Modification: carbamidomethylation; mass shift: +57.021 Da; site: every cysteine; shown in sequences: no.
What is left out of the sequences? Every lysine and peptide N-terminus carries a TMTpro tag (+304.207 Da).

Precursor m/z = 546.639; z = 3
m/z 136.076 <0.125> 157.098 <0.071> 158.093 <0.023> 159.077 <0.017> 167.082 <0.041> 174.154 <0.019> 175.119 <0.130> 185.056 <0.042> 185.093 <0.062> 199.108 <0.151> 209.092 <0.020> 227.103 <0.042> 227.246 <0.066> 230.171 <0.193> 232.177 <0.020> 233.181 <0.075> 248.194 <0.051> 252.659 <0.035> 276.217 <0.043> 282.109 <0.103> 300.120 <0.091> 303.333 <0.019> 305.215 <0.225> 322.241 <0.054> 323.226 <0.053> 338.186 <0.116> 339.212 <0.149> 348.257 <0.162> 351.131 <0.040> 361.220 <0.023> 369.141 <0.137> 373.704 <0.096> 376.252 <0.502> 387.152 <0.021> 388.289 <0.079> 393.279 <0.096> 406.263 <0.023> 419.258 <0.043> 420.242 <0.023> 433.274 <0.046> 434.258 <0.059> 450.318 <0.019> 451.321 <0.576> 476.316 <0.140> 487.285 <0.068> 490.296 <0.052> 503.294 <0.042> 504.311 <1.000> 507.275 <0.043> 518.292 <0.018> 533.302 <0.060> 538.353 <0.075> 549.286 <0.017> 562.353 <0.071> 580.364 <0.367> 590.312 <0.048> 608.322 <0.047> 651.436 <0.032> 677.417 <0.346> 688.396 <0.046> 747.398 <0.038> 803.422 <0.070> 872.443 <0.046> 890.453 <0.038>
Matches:
* AQPSDSAPEK [99%]
Matched intensity: 67%
Backbone bonds with an ion: 8 of 9
Source protein: Myc box-dependent-interacting protein 1 (Bin1, O08839)
Position in protein: 283-292
Measured neutral mass: 1636.895 Da
Residues whose order the peaks leave open: P3-S4
What each peak is: 504.311 = b2, 451.321 = y1, 376.252 = b1, 580.364 = y2, 677.417 = y3, 305.215 = intact tag, 348.257 = a1, 199.108 = int. PE-CO, 339.212 = y3^2, 476.316 = a2, 282.109 = int. PSD-H2O, 300.120 = int. PSD, 562.353 = y2-H2O, 157.098 = int. PS-CO, 803.422 = b5, 487.285 = b2-NH3, 185.093 = int. PS, 688.396 = b4, 872.443 = b6-H2O, 227.103 = int. PE, 167.082 = int. PS-H2O, 890.453 = b6, 387.152 = int. PSDS, 209.092 = int. PE-H2O, 159.077 = int. SA

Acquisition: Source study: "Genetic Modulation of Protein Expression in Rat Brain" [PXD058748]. Source species: Rattus norvegicus. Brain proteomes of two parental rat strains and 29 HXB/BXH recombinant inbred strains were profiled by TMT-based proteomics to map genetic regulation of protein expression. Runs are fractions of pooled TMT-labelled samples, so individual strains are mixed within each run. Experimental condition: material: whole brain. Digestion of the proteins employed trypsin. Instrument used: Orbitrap Fusion. Fragmentation used: HCD.